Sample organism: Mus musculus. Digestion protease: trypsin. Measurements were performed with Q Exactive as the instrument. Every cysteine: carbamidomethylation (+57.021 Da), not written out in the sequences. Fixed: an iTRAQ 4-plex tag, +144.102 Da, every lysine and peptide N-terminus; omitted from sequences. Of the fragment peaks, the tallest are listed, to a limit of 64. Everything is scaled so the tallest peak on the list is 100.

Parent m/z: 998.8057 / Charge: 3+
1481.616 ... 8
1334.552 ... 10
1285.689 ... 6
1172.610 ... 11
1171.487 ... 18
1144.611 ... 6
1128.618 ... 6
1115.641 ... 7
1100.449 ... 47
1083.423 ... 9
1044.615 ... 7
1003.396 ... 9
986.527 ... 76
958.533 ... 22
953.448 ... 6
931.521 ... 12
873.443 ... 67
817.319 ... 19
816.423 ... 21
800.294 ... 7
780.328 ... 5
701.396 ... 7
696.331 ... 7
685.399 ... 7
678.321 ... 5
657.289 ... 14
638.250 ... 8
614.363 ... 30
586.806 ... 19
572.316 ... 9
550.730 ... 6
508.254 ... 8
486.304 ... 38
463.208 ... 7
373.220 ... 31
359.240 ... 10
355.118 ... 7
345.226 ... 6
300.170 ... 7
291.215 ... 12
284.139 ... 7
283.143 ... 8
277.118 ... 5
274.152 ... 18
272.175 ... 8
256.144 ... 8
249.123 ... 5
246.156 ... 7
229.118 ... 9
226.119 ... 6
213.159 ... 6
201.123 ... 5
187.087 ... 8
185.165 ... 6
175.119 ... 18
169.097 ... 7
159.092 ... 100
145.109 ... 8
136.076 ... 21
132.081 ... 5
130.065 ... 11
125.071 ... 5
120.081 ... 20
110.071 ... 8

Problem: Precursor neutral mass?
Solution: 2993.395 Da, which is the difference m/z − 1.00728 multiplied by 3.

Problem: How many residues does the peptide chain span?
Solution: 23 residues in total.

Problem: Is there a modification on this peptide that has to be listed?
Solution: No.

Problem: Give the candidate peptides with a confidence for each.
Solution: EVIQSDGLWLVEFYAPWCGHCQR [confident]

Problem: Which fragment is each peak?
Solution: y(1)+ at 175.119, y(3)+ at 463.208, y(5)+ at 657.289, y(6)+ at 817.319, y(7)+ at 1003.396, y(8)+ at 1100.449, y(8)++ at 550.730, y(9)+ at 1171.487, y(10)+ at 1334.552, y(11)+ at 1481.616, b(1)+ at 274.152, b(2)+ at 373.220, b(3)+ at 486.304, b(4)+ at 614.363, b(5)+ at 701.396, b(6)+ at 816.423, b(7)+ at 873.443, b(8)+ at 986.527, b(9)+ at 1172.610, b(10)+ at 1285.689, y(6)-NH3+ at 800.294, y(8)-NH3+ at 1083.423, a(1)+ at 246.156, a(2)+ at 345.226, a(8)+ at 958.533, a(9)+ at 1144.611, AP internal at 169.097, VI-CO internal at 185.165, VE-CO internal at 201.123, VI internal at 213.159, VE internal at 229.118, EF-CO internal at 249.123, PW-CO internal at 256.144, LW-CO internal at 272.175, EF internal at 277.118, PW internal at 284.139, LW internal at 300.170, CGH internal at 355.118, PWCGH internal at 638.250, immonium H at 110.071, immonium F at 120.081, immonium Y at 136.076, immonium W at 159.092, whole tag at 145.109

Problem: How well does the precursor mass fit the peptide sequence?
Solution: By calculation the m/z is 998.8098, which means an error of -4.1 ppm.

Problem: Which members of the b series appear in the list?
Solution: b1, b2, b3, b4, b5, b6, b7, b8, b9 and b10.